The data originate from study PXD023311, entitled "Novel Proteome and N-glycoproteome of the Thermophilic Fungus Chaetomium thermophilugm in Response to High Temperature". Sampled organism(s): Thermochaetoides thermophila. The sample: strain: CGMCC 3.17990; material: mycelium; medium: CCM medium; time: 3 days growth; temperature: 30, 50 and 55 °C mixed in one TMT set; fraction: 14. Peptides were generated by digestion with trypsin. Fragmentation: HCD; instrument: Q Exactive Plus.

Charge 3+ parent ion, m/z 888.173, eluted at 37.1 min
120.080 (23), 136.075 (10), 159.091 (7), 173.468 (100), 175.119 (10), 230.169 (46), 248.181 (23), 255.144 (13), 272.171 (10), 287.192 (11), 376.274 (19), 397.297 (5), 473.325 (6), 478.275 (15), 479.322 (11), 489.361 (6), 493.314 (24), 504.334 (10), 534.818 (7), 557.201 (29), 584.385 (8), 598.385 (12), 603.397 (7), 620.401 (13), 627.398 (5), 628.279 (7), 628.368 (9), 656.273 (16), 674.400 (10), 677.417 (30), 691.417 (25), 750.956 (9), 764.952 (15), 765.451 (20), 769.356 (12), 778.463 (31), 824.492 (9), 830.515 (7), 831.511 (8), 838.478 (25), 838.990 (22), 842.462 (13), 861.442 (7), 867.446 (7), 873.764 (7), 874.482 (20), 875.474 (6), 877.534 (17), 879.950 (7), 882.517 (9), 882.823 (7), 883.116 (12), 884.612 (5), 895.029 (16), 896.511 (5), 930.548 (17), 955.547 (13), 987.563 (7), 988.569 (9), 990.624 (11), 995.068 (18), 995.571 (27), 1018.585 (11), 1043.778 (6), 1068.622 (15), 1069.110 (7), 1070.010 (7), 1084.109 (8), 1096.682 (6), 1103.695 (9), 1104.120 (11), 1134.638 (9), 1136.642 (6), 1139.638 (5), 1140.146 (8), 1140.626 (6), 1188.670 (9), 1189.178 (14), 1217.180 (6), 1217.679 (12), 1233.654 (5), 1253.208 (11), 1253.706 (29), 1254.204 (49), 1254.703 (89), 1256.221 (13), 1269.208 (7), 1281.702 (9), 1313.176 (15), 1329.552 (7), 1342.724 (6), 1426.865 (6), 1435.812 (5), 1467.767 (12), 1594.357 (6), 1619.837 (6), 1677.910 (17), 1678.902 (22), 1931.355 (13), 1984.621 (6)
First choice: [TMT6plex]-GPLMK[TMT6plex]PLGEFFLAEFAALPR (prob. 0.99)
Elemental formula: C122[13C]8H202N26[15N]2O29S; Monoisotopic mass: 2661.5122 Da; Neutral mass: 2661.497 Da
Ion assignments: 175.119 = y1; 272.171 = y2; 674.400 = y6; 874.482 = y8; 987.563 = y9; 1134.638 = y10; 1281.702 = y11; 1467.767 = y13; 1677.910 = y15; 1140.146 = y18 2+; 1188.670 = y19 2+; 287.192 = b1; 628.368 = b4; 493.314 = b5 2+; 598.385 = b7 2+; 691.417 = b9 2+; 764.952 = b10 2+; 838.478 = b11 2+; 895.029 = b12 2+; 930.548 = b13 2+; 995.068 = b14 2+; 1104.120 = b16 2+; 1139.638 = b17 2+; 255.144 = y2-NH3; 479.322 = b3-H2O; 120.080 = imm(F); 230.169 = cleaved tag; 765.451 = b10 2+ 13C; 988.569 = y9 13C; 995.571 = b14 2+ 13C; 1189.178 = y19 2+ 13C; 1678.902 = y15 13C